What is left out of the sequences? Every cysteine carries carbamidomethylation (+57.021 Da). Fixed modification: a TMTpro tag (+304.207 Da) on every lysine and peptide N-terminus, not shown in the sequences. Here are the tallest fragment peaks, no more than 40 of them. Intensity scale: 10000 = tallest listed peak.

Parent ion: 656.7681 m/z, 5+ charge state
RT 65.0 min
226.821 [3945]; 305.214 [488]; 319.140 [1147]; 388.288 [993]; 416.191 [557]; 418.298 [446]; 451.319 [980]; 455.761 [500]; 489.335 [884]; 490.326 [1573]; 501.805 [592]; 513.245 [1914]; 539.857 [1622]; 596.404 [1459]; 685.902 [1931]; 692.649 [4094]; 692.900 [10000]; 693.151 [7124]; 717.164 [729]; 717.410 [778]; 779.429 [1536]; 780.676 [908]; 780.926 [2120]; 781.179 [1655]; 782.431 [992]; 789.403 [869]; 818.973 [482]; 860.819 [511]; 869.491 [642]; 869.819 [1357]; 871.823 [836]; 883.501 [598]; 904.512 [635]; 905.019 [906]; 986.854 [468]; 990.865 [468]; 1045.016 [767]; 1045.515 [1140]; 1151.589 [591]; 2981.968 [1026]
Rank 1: LKEVLGSEGDEIRGNEKPPHY
How sure: good
Formula: C127[13C]21H238N32[15N]6O44 | Monoisotopic mass: 3278.8081 Da | Intensity explained: 20% | Observed mass: 3278.804 Da
Ion assignments: 305.214 is cleaved tag | 319.140 is y2 | 416.191 is y3 | 418.298 is b1 | 490.326 is b3²⁺ | 513.245 is y4 | 539.857 is b4²⁺ | 596.404 is b5²⁺ | 818.973 is b10²⁺ | 883.501 is b11²⁺ | 1045.016 is y16²⁺ | 1045.515 is y16²⁺ M+1

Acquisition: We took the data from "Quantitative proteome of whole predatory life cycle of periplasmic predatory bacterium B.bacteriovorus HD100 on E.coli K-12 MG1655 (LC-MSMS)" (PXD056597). Source organism: Bdellovibrio bacteriovorus HD100. Sample details: strain: HD100 and K-12 MG1655; material: cell pellet; genotype: wild type; medium: Ca/HEPES buffer. The enzyme used for digestion was trypsin. Data acquired on Orbitrap Fusion Lumos.